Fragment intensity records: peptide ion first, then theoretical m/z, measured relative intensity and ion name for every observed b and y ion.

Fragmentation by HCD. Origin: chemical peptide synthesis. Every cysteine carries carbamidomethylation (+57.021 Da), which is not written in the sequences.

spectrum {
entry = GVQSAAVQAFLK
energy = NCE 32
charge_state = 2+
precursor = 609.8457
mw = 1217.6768
# m/z  Height  annotation
147.11  23  y_1
157.10  44  b_2
260.20  22  y_2
285.16  33  b_3
353.22  2  y_6^2+
372.19  9  b_4
407.27  27  y_3
443.22  6  b_5
478.30  40  y_4
531.80  2  y_10^2+
606.36  53  y_5
613.33  2  b_7
705.43  59  y_6
776.47  87  y_7
812.43  1  b_9
847.50  56  y_8
934.54  100  y_9
1062.59  16  y_10
}

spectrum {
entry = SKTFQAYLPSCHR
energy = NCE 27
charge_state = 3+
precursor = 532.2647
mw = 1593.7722
# m/z  Height  annotation
175.12  2  y_1
216.13  6  b_2
328.65  48  y_5^2+
332.18  3  b_6^2+
385.19  7  y_6^2+
413.71  6  b_7^2+
470.25  1  b_8^2+
559.24  9  y_4
566.27  3  y_9^2+
592.31  2  b_5
639.81  2  y_10^2+
656.29  100  y_5
663.35  19  b_6
690.33  10  y_11^2+
769.38  9  y_6
826.41  27  b_7
932.44  3  y_7
939.49  9  b_8
1003.48  2  y_8
}

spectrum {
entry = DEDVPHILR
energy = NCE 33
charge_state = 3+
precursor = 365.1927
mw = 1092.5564
# m/z  Height  annotation
175.12  19  y_1
245.08  12  b_2
269.68  73  y_4^2+
288.20  19  y_2
318.20  100  y_5^2+
367.74  2  y_6^2+
401.29  54  y_3
425.25  1  y_7^2+
538.35  43  y_4
635.40  50  y_5
}

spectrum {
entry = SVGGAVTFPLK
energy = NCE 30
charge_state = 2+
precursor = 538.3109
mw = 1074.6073
# m/z  Height  annotation
147.11  4  y_1
187.11  39  b_2
244.13  5  b_3
260.20  1  y_2
301.15  2  b_4
357.25  32  y_3
372.19  3  b_5
504.32  8  y_4
605.37  15  y_5
704.43  12  y_6
775.47  5  y_7
832.49  8  y_8
889.51  100  y_9
}

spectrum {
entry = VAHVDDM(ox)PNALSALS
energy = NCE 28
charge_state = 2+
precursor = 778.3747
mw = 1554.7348
# m/z  Height  annotation
110.07  13  immonium H
171.11  3  b_2
219.13  30  y_2
308.17  7  b_3
377.20  5  y_4
407.24  8  b_4
498.22  35  b_9^2+
522.27  6  b_5
533.73  100  b_10^2+
590.28  23  b_11^2+
633.79  24  b_12^2+
637.29  12  b_6
669.31  13  b_13^2+
725.85  8  b_14^2+
784.33  29  b_7
995.43  6  b_9
1066.46  36  b_10
1179.55  18  b_11
1248.58  6  y_12
1337.62  11  b_13
}

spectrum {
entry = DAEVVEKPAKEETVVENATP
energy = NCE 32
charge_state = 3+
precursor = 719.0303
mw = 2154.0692
# m/z  Height  annotation
116.07  100  y_1
187.07  20  b_2
217.12  14  y_2
316.11  53  b_3
415.18  34  b_4
514.25  13  b_5
643.29  8  b_6
663.33  1  b_12^2+
713.86  2  b_13^2+
763.39  4  b_14^2+
771.39  1  b_7
812.93  4  b_15^2+
868.44  2  b_8
877.45  4  b_16^2+
934.47  5  b_17^2+
939.48  2  b_9
969.99  3  b_18^2+
}

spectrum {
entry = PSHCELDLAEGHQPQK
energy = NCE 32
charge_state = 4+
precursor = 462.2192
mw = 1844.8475
# m/z  Height  annotation
147.11  42  y_1
161.58  7  b_3^2+
185.09  3  b_2
241.59  19  b_4^2+
275.17  10  y_2
306.12  100  b_5^2+
319.17  12  y_5^2+
322.15  22  b_3
347.69  31  y_6^2+
362.66  24  b_6^2+
372.22  93  y_3
412.21  29  y_7^2+
420.17  99  b_7^2+
447.73  68  y_8^2+
476.71  14  b_8^2+
482.18  21  b_4
500.28  15  y_4
504.27  29  y_9^2+
508.91  1  y_13^3+
512.23  4  b_9^2+
554.59  3  y_14^3+
561.78  34  y_10^2+
567.25  19  b_15^3+
583.61  8  y_15^3+
611.22  70  b_5
618.32  11  y_11^2+
637.34  12  y_5
673.79  4  b_12^2+
694.36  38  y_6
724.31  13  b_6
737.82  6  b_13^2+
762.86  3  y_13^2+
823.41  25  y_7
839.34  48  b_7
894.44  26  y_8
952.42  8  b_8
1007.53  2  y_9
1023.46  3  b_9
1122.55  2  y_10
1209.52  3  b_11
}

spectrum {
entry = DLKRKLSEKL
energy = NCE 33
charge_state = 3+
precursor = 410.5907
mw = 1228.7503
# m/z  Height  annotation
132.10  46  y_1
229.12  6  b_2
257.16  2  b_4^2+
260.20  14  y_2
321.21  6  b_5^2+
359.23  1  y_6^2+
377.75  8  b_6^2+
421.27  5  b_7^2+
437.28  13  y_7^2+
476.27  13  y_4
485.79  29  b_8^2+
501.33  100  y_8^2+
513.31  3  b_4
549.84  56  b_9^2+
557.87  9  y_9^2+
589.36  4  y_5
641.41  5  b_5
717.45  2  y_6
754.49  5  b_6
970.57  8  b_8
}

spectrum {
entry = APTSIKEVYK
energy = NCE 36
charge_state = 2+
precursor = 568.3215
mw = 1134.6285
# m/z  Height  annotation
147.11  62  y_1
169.10  54  b_2
270.14  13  b_3
310.18  47  y_2
390.24  2  y_6^2+
409.24  25  y_3
433.75  13  y_7^2+
470.26  3  b_5
484.28  27  y_8^2+
532.80  98  y_9^2+
538.29  40  y_4
598.36  4  b_6
666.38  51  y_5
727.40  14  b_7
779.47  27  y_6
826.47  16  b_8
866.50  81  y_7
967.55  100  y_8
989.53  4  b_9
1064.60  9  y_9
}

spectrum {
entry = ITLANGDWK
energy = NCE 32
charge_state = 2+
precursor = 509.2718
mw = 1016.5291
# m/z  Height  annotation
147.11  4  y_1
215.14  45  b_2
328.22  2  b_3
333.19  43  y_2
399.26  1  b_4
402.21  3  y_7^2+
448.22  4  y_3
505.24  11  y_4
619.28  34  y_5
690.32  65  y_6
803.40  100  y_7
904.45  61  y_8
}

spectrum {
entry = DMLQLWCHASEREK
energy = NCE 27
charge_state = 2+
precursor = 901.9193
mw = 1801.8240
# m/z  Height  annotation
247.07  75  b_2
360.16  49  b_3
432.26  16  y_3
488.22  47  b_4
601.30  49  b_5
601.77  15  y_9^2+
648.33  44  y_5
658.31  25  y_10^2+
719.37  36  y_6
722.34  27  y_11^2+
764.35  22  b_12^2+
778.89  55  y_12^2+
787.38  15  b_6
828.87  44  b_13^2+
844.41  73  y_13^2+
856.43  62  y_7
947.41  15  b_7
1016.46  95  y_8
1084.47  13  b_8
1202.54  100  y_9
1315.62  64  y_10
}